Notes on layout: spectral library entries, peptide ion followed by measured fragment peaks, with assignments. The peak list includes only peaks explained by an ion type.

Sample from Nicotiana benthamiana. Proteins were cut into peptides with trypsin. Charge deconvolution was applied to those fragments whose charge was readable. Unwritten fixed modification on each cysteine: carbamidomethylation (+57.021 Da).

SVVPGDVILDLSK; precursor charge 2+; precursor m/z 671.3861
[1056.592,1.00] [y10] [187.107,0.33] [b2] [159.113,0.14] [a2] [959.539,0.10] [y9] [1155.661,0.10] [y11]
[688.423,0.06] [y6] [129.102,0.06] [y1-H2O] [286.176,0.05] [b3] [147.113,0.05] [y1] [270.108,0.05] [PGD internal]
[369.178,0.05] [VPGD internal] [575.338,0.04] [y5] [787.492,0.03] [y7] [482.260,0.03] [PGDVI internal] [169.133,0.02] [VP-CO internal]
[130.086,0.02] [y1-NH3] [155.082,0.02] [PG internal] [197.128,0.02] [VP internal] [902.515,0.02] [y8] [234.145,0.02] [y2]
[347.229,0.02] [y3] [462.255,0.02] [y4] [595.344,0.01] [PGDVIL internal] [1038.581,0.01] [y10-H2O]
Confidence in the match: 99%

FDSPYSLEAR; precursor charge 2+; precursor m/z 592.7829
[835.431,1.00] [y7] [120.081,0.60] [imm. F] [136.076,0.51] [imm. Y] [575.315,0.43] [y5] [263.103,0.36] [b2]
[922.463,0.35] [y8] [175.119,0.30] [y1] [738.376,0.29] [y6] [102.055,0.20] [imm. E] [235.107,0.19] [a2]
[1037.485,0.17] [y9] [246.156,0.15] [y2] [350.135,0.10] [b3] [158.092,0.10] [y1-NH3]
Confidence in the match: 99%

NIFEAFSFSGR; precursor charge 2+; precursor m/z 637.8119
[1047.489,1.00] [y9] [200.139,0.82] [a2] [771.378,0.38] [y7] [900.421,0.36] [y8] [120.081,0.31] [imm. F]
[228.134,0.25] [b2] [700.341,0.24] [y6] [553.273,0.15] [y5] [277.118,0.11] [FE internal] [175.119,0.08] [y1]
[375.203,0.07] [b3] [348.156,0.06] [FEA internal] [249.123,0.06] [FE-CO internal] [102.055,0.05] [imm. E] [466.240,0.04] [y4]
[235.108,0.04] [FS internal] [882.411,0.04] [y8-H2O]
Confidence in the match: 99%

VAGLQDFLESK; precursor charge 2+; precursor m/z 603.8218
[1036.529,1.00] [y9] [143.118,0.83] [a2] [171.113,0.61] [b2] [866.424,0.56] [y7] [738.365,0.47] [y6]
[228.134,0.45] [b3] [1107.568,0.44] [y10] [849.398,0.27] [y7-NH3] [234.144,0.27] [y2] [623.339,0.21] [y5]
[120.081,0.20] [imm. F] [979.503,0.19] [y8] [313.223,0.19] [a4] [129.102,0.17] [y1-H2O] [363.187,0.15] [y3]
[476.272,0.14] [y4] [147.113,0.11] [y1] [101.071,0.10] [imm. Q] [242.150,0.09] [LQ internal] [215.139,0.08] [LE-CO internal]
[345.177,0.08] [y3-H2O] [299.171,0.06] [GLQ internal] [341.218,0.06] [b4] [102.055,0.05] [imm. E] [243.133,0.04] [LE internal]
[848.408,0.04] [y7-H2O] [130.086,0.04] [y1-NH3]
Confidence in the match: 99%

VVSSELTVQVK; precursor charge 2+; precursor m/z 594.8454
[171.149,1.00] [a2] [199.144,0.57] [b2] [990.545,0.57] [y9] [687.439,0.12] [y6] [903.513,0.11] [y8]
[147.113,0.11] [y1] [574.355,0.10] [y5] [816.484,0.07] [y7] [374.239,0.07] [y3] [102.055,0.06] [imm. E]
[129.102,0.05] [y1-H2O] [473.308,0.05] [y4] [1089.615,0.04] [y10] [286.176,0.04] [b3] [357.213,0.03] [y3-NH3]
[130.086,0.03] [y1-NH3] [246.181,0.03] [y2]
Confidence in the match: 99%